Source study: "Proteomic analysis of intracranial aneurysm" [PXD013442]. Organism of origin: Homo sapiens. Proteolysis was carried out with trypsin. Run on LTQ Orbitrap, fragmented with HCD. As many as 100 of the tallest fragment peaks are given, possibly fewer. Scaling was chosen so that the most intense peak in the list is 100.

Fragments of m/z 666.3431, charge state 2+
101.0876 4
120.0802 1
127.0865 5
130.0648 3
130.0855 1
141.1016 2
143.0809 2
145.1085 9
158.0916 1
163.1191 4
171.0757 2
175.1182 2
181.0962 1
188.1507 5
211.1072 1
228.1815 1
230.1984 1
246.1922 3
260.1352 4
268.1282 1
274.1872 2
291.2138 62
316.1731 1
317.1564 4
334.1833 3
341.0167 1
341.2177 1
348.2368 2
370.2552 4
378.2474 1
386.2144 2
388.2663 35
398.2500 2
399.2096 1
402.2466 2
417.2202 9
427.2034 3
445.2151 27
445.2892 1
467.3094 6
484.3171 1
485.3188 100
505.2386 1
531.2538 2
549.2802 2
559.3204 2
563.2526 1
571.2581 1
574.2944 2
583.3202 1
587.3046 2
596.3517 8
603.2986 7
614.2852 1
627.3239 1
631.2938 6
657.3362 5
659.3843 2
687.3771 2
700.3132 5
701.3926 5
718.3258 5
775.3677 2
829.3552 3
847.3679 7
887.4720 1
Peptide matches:
* [iTRAQ4plex]-N[Deamidated]GQWSEPPK[iTRAQ4plex] (firm)
Mods: an iTRAQ 4-plex tag on the N-terminus, deamidation on N1 and an iTRAQ 4-plex tag on K9; Formula: C54[13C]6H90N14[15N]2O18; Monoisotopic mass: 1330.6761 Da; Mass error: -3.3 ppm; Share of listed intensity explained: 79%; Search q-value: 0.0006; Neutral mass: 1330.672 Da; Stretches of unproven order: none
Peak assignments: 145.11 [whole tag], 260.14 [b1+], 274.19 [y1-NH3+], 291.21 [y1+], 317.16 [b2+], 370.26 [y2-H2O+], 388.27 [y2+], 417.22 [a3+], 427.20 [b3-H2O+], 445.22 [b3+], 467.31 [y3-H2O+], 485.32 [y3+], 596.35 [y4-H2O+], 603.30 [a4+], 631.29 [b4+], 657.34 [parent-H2O++], 700.31 [b5-H2O+], 701.39 [y5+], 718.33 [b5+], 829.36 [b6-H2O+], 847.37 [b6+], 887.47 [y6+]